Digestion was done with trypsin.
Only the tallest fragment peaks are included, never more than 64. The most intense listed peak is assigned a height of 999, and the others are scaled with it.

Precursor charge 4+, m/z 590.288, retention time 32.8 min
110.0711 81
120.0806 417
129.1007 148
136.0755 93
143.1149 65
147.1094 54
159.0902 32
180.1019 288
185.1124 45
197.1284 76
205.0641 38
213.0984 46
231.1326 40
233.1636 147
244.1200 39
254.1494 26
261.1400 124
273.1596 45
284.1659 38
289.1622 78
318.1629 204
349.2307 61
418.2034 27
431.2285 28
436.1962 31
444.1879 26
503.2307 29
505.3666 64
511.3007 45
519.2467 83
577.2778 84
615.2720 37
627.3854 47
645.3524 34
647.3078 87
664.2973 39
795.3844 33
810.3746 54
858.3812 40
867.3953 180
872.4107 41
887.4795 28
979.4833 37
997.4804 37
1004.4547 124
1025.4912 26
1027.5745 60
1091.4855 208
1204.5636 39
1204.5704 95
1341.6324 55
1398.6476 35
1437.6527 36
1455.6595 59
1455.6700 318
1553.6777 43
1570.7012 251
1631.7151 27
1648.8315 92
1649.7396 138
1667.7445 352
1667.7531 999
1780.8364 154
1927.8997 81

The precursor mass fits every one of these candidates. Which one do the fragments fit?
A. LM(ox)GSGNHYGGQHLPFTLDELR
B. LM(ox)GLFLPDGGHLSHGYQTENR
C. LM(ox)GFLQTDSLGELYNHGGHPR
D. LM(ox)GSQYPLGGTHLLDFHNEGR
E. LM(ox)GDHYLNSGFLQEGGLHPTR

B. Match counts for b and y ions: 1 for A, 17 for B, 1 for C, 0 for D and 0 for E.

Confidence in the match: 99%
Peaks accounted for:
* 110.07 = imm. H
* 120.08 = imm. F
* 136.08 = imm. Y
* 197.13 = b2-64
* 205.06 = int(M(ox)G)
* 254.15 = b3-64
* 289.16 = y2
* 418.20 = y3
* 431.23 = b4
* 519.25 = y4
* 627.39 = b6-64
* 647.31 = y5
* 810.37 = y6
* 867.40 = y7
* 1004.45 = y8
* 1091.49 = y9
* 1204.57 = y10
* 1341.63 = y11
* 1398.65 = y12
* 1437.65 = y13-18
* 1455.67 = y13
* 1553.68 = y14-17
* 1570.70 = y14
* 1649.74 = y15-18
* 1667.75 = y15
* 1780.84 = y16
* 1927.90 = y17